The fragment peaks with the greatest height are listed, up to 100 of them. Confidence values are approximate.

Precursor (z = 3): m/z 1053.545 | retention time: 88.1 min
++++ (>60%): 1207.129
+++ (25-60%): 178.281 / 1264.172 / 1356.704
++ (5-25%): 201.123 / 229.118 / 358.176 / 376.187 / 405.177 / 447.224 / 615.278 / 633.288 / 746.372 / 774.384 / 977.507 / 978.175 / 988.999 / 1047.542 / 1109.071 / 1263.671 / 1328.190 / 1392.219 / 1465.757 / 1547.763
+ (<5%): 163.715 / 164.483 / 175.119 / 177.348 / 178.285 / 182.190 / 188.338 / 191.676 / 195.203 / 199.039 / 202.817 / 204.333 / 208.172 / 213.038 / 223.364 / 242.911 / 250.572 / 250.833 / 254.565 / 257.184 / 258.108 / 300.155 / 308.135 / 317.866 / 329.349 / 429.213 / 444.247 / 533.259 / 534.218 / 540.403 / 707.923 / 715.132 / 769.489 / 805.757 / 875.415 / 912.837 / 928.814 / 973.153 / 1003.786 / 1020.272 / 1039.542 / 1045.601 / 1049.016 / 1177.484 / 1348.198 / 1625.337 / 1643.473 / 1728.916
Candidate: EVFAGELPVLQLLSDYPRPPVQSFEGDR (confidence 90%)
PTMs: none
Precursor neutral mass: 3157.613 Da
Interpreted peaks: 175.119: y1, 1547.763: y13, 774.384: y13 2+, 875.415: y15 2+, 1109.071: y19 2+, 1207.129: y21 2+, 1263.671: y22 2+, 1328.190: y23 2+, 1356.704: y24 2+, 1392.219: y25 2+, 1465.757: y26 2+, 977.507: y26 3+, 229.118: b2, 376.187: b3, 447.224: b4, 633.288: b6, 746.372: b7, 1348.198: y24-NH3 2+, 358.176: b3-H2O, 429.213: b4-H2O, 615.278: b6-H2O, 201.123: a2, 1047.542: precursor-H2O 3+, 258.108: int. AGE, 300.155: int. GEL, 405.177: int. FAGE, 1264.172: y22 2+ iso1

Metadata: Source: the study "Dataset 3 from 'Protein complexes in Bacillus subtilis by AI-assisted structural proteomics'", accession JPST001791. The biological material was derived from Bacillus subtilis subsp. subtilis str. 168. Sample details: strain: 168; material: cells, soluble proteome; treatment: in-cell crosslinking with DSSO; extract: crosslinked peptides enriched by cation exchange and size exclusion chromatography. Proteins were proteolysed with trypsin. These spectra were measured on Orbitrap Fusion Lumos.